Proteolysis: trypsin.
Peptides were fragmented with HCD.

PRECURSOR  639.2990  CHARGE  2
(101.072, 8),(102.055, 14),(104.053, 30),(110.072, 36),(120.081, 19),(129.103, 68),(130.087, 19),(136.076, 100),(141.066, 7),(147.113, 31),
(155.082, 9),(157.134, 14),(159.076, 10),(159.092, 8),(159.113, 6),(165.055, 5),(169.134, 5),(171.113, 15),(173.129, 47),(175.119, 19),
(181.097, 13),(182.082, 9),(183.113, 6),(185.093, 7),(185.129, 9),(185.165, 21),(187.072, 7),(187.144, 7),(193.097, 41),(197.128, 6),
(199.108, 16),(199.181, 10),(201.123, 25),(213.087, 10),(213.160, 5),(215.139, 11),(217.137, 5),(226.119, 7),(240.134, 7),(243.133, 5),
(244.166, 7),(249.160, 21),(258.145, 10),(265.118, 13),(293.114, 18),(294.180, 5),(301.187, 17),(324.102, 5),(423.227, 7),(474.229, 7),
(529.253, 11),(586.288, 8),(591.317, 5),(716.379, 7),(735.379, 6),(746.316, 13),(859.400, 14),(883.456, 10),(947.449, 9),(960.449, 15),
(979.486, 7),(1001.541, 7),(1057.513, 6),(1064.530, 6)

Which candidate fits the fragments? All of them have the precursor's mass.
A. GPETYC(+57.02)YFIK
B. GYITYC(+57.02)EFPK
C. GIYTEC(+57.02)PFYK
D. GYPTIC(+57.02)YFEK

Candidate D. Number of matched b and y ions: 2 for A, 4 for B, 2 for C and 8 for D.

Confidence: high
What each peak is: 147.113 (y1) | 423.227 (y3) | 586.288 (y4) | 746.316 (y5) | 859.400 (y6) | 960.449 (y7) | 1057.513 (y8) | 529.253 (y8++) | 129.103 (y1-H2O) | 130.087 (y1-NH3) | 258.145 (y2-H2O) | 193.097 (a2) | 102.055 (imm(E)) | 120.081 (imm(F)) | 136.076 (imm(Y))